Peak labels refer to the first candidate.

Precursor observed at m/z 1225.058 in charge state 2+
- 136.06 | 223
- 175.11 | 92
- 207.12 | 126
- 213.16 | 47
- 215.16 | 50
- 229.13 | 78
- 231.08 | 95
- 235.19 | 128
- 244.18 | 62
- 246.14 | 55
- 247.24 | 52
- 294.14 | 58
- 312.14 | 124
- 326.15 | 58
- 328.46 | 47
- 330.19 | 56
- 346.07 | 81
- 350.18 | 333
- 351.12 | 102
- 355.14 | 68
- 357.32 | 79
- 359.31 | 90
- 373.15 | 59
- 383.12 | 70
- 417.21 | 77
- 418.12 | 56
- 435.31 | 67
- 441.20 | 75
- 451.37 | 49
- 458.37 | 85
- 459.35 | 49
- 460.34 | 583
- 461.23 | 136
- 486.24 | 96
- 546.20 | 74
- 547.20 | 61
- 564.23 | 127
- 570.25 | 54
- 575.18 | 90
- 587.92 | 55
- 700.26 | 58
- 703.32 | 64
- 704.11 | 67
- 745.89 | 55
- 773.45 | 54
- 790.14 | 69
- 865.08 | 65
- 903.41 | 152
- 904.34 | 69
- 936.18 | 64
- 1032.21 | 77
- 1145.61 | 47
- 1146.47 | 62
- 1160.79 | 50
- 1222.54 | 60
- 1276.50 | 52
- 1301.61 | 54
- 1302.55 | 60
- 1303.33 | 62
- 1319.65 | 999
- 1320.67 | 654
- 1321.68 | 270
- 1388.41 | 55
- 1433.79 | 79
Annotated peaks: nothing assigned
Proposed peptide: unknown
Measured neutral mass: 2448.101 Da

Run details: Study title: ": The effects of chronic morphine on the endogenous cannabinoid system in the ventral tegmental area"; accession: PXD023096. In terms of species, the sample is from Rattus norvegicus. Sample details: strain: Sprague Dawley; material: ventral tegmental area tissue; extract: RIPA lysate, SDS-PAGE in-gel trypsin digest. What were the spectra measured on? Orbitrap Fusion Lumos. Low-resolution MS/MS; allow 0.5 m/z on fragment masses.